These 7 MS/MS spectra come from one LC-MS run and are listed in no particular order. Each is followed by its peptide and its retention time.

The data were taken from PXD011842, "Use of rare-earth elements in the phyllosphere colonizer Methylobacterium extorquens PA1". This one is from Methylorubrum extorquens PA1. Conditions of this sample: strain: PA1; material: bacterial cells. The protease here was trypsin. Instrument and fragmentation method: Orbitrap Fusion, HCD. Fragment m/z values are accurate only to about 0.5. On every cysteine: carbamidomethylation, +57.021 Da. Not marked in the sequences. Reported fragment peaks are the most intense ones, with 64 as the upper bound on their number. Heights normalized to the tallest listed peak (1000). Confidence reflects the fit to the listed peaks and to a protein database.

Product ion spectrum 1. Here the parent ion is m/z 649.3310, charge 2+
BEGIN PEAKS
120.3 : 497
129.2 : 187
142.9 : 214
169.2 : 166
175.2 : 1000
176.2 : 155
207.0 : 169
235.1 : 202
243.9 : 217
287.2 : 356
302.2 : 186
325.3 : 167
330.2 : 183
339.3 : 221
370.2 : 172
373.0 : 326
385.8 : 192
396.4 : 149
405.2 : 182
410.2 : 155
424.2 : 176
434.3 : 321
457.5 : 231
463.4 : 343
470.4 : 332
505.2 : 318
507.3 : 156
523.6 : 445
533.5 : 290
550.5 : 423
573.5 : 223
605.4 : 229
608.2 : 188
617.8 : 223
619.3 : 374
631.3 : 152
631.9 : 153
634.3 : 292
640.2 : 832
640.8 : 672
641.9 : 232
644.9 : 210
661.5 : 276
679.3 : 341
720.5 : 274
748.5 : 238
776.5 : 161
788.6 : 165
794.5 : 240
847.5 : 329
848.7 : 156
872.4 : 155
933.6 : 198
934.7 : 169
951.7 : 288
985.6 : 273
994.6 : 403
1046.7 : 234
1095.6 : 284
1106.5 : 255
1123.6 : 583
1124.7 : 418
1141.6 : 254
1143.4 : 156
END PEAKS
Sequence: FSLRDEVFER
Estimated confidence: secure, 99%
Next best: none
Peak identities:
- y1, 175.2
- y4, 550.5
- y5, 679.3
- y6, 794.5
- b2, 235.1
- b5, 619.3
- b6, 748.5
- b7, 847.5
- b8, 994.6
- b9, 1123.6
- y6-H2O, 776.5
- b3-H2O, 330.2
- b9-NH3, 1106.5
- a2, 207.0
- prec-H2O^2+, 640.2
- b9 13C, 1124.7
Eluted at 53.3 min

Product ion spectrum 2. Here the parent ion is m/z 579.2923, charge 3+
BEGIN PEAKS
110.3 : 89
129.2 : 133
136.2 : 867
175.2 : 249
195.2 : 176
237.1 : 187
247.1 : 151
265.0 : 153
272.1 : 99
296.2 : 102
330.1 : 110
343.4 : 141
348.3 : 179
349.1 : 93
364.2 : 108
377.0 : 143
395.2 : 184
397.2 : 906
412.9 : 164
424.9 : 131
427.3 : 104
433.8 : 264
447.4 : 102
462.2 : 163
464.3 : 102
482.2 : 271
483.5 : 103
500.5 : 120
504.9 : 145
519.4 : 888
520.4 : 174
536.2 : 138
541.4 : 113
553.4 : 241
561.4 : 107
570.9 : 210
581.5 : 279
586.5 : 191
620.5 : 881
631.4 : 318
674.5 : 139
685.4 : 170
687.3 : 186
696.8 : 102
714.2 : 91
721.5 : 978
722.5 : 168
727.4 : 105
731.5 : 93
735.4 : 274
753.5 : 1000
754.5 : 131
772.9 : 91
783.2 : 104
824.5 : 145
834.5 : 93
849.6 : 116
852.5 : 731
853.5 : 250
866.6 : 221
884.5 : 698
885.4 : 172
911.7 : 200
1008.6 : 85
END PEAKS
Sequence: HGTVSVDGVYTTGSTVR
Estimated confidence: secure, 99%
Next best: none
Peak identities:
- y1, 175.2
- y5, 519.4
- y6, 620.5
- y7, 721.5
- y8, 884.5
- b2, 195.2
- b3, 296.2
- b4, 395.2
- b6, 581.5
- b8, 753.5
- b9, 852.5
- b5-H2O, 464.3
- b9-H2O, 834.5
- a6, 553.4
- Imm-Y, 136.2
- y5 13C, 520.4
- y7 13C, 722.5
- b8 13C, 754.5
- b9 13C, 853.5
- y8 13C, 885.4
Eluted at 36.4 min

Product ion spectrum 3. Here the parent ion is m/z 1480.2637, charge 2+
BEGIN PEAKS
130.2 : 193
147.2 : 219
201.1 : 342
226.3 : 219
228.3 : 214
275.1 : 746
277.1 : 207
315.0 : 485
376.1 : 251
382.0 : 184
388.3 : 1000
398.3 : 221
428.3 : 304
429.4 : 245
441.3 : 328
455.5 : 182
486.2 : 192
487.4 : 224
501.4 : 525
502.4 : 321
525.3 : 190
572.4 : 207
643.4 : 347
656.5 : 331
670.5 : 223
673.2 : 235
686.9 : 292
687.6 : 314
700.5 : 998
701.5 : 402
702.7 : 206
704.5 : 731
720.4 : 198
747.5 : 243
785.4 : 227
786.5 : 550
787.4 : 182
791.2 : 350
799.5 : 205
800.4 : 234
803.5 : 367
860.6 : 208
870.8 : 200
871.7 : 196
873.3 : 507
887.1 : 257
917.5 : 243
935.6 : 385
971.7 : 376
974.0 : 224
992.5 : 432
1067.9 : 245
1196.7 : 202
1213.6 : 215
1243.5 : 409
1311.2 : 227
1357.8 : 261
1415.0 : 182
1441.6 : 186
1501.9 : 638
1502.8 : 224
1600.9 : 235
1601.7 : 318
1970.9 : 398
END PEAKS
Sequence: AENLFEVMGPATVVSGGSGANTAVGAALLGAK
Estimated confidence: secure, 99%
Next best: none
Peak identities:
- y1, 147.2
- y3, 275.1
- y4, 388.3
- y5, 501.4
- y6, 572.4
- y7, 643.4
- y8, 700.5
- y9, 799.5
- y11, 971.7
- y14, 1213.6
- y16, 1357.8
- y17, 1415.0
- y18, 1501.9
- y19, 1600.9
- b2, 201.1
- b3, 315.0
- b4, 428.3
- b6, 704.5
- b7, 803.5
- y1-NH3, 130.2
- y14-NH3, 1196.7
- y16-H2O^2+, 670.5
- b7-H2O, 785.4
- b7-NH3, 786.5
- b8-NH3, 917.5
- b12-NH3, 1243.5
- b21-H2O, 1970.9
- y8 13C, 701.5
- b7-NH3 13C, 787.4
- y18 13C, 1502.8
Eluted at 102.4 min

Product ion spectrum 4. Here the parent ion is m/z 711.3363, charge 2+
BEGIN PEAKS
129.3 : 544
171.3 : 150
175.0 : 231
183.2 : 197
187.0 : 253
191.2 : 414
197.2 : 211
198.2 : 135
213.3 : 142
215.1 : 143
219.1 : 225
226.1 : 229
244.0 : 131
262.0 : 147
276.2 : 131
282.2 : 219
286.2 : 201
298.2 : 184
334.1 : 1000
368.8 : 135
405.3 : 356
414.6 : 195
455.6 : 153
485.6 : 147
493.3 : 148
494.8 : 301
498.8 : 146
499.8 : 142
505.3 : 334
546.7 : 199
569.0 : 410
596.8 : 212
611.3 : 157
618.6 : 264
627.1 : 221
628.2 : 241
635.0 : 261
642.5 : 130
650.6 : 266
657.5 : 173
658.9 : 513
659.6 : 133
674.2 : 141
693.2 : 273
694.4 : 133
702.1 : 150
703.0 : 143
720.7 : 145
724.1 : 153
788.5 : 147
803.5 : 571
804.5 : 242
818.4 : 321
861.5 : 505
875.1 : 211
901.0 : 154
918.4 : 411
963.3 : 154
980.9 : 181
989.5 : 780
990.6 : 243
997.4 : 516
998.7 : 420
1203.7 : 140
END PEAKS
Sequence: AFDVADGQLSNER
Estimated confidence: secure, 99%
Next best: none
Peak identities:
- y1, 175.0
- y4, 505.3
- y5, 618.6
- y7, 803.5
- y8, 918.4
- y9, 989.5
- y11, 1203.7
- b2, 219.1
- b3, 334.1
- y2-H2O, 286.2
- a2, 191.2
- a4, 405.3
- y9 13C, 990.6
Eluted at 46.8 min

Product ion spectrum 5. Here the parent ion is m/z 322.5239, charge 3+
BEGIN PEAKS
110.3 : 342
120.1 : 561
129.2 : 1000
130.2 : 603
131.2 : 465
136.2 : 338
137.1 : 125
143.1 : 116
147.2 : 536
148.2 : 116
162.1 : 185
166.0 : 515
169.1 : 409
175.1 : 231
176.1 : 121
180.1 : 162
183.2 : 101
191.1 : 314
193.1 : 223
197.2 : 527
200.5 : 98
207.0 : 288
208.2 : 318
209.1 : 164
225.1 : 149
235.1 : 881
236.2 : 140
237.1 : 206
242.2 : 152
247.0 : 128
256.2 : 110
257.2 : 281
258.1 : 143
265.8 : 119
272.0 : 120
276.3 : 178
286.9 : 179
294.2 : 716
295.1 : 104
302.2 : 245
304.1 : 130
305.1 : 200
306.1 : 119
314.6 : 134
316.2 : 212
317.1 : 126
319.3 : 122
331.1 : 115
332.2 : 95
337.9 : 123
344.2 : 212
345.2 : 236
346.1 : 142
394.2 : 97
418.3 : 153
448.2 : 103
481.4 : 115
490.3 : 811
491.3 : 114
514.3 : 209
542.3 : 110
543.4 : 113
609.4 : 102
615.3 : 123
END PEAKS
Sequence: IQPHPVFK
Estimated confidence: secure, 99%
Next best: none
Peak identities:
- y1, 147.2
- y2, 294.2
- y3^2+, 197.2
- y4, 490.3
- b2, 242.2
- y1-H2O, 129.2
- Imm-H, 110.3
- Imm-F, 120.1
- y4 13C, 491.3
Eluted at 21.2 min

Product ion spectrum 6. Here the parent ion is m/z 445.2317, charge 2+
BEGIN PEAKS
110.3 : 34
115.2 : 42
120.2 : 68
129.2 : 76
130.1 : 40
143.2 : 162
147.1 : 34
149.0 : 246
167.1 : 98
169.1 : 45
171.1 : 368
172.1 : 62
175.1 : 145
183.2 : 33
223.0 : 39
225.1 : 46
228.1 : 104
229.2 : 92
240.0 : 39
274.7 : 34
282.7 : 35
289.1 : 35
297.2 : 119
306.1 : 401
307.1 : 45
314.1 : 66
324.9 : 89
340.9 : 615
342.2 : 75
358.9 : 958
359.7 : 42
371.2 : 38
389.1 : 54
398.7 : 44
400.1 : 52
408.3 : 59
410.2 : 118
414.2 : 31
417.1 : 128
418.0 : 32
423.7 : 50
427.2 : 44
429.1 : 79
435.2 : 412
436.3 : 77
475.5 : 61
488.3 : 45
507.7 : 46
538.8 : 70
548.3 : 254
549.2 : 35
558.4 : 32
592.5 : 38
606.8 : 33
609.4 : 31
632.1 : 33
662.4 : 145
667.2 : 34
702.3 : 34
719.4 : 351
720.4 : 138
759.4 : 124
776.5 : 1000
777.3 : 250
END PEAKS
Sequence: LGGNLEMR
Estimated confidence: secure, 99%
Next best: none
Peak identities:
- y1, 175.1
- y2, 306.1
- y3, 435.2
- y4, 548.3
- y4^2+, 274.7
- y5, 662.4
- y6, 719.4
- y7, 776.5
- b2, 171.1
- b3, 228.1
- b4, 342.2
- y3-H2O, 417.1
- y6-NH3, 702.3
- y7-NH3, 759.4
- a2, 143.2
- a5, 427.2
- y3-H2O 13C, 418.0
- y4 13C, 549.2
- y6 13C, 720.4
- y7 13C, 777.3
Eluted at 31.6 min

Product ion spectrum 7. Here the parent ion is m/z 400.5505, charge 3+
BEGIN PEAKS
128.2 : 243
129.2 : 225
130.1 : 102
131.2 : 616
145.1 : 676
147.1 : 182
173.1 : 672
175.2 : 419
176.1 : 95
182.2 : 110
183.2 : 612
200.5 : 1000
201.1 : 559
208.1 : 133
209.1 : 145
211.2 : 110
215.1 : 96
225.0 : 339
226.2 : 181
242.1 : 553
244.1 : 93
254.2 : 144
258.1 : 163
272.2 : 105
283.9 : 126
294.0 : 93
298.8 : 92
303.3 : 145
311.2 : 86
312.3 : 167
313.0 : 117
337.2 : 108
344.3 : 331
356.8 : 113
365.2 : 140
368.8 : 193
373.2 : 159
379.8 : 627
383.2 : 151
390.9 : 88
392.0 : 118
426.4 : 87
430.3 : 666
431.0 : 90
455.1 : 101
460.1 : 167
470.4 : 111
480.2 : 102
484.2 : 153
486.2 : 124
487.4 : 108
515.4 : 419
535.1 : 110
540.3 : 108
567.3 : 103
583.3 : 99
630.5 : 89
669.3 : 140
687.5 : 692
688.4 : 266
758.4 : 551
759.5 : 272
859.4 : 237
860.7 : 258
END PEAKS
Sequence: LQVTAGDDPKR
Estimated confidence: secure, 99%
Next best: none
Peak identities:
- y1, 175.2
- y2, 303.3
- y4, 515.4
- y5, 630.5
- y6, 687.5
- y6^2+, 344.3
- y7, 758.4
- y7^2+, 379.8
- y8, 859.4
- y8^2+, 430.3
- b2, 242.1
- y6 13C, 688.4
- y7 13C, 759.5
Eluted at 16.8 min